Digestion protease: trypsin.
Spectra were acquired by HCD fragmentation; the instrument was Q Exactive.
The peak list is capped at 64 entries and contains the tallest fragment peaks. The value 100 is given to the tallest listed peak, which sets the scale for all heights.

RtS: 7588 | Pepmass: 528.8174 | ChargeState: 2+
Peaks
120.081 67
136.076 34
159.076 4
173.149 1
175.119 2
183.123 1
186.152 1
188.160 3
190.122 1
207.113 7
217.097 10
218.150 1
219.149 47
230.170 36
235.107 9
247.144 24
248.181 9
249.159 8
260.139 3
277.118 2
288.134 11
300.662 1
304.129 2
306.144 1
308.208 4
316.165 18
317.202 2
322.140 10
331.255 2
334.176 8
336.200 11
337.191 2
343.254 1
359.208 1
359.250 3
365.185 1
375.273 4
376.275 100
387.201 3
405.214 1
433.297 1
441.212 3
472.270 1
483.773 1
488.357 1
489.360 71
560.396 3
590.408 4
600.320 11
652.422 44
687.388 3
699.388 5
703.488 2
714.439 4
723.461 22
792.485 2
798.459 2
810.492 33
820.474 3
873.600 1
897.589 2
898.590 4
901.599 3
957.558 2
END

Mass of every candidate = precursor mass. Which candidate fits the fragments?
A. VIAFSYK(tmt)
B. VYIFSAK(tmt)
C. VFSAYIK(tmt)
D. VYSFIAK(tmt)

Answer: C, VFSAYIK(tmt).

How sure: near certain
Marked peaks:
mz,ion
376.275,y1
489.360,y2
120.081,F immonium
219.149,a2
652.422,y3
230.170,tag ion
136.076,Y immonium
810.492,y5
247.144,b2
723.461,y4
316.165,b3-H2O
288.134,int(FSA-H2O)
322.140,int(SAY)
217.097,int(FS-H2O)
235.107,int(FS)
334.176,b3
207.113,int(FS-CO)
159.076,int(SA)
387.201,b4-H2O
359.250,y1-NH3
304.129,int(SAY-H2O)
792.485,y5-H2O
957.558,y6
306.144,int(FSA)
405.214,b4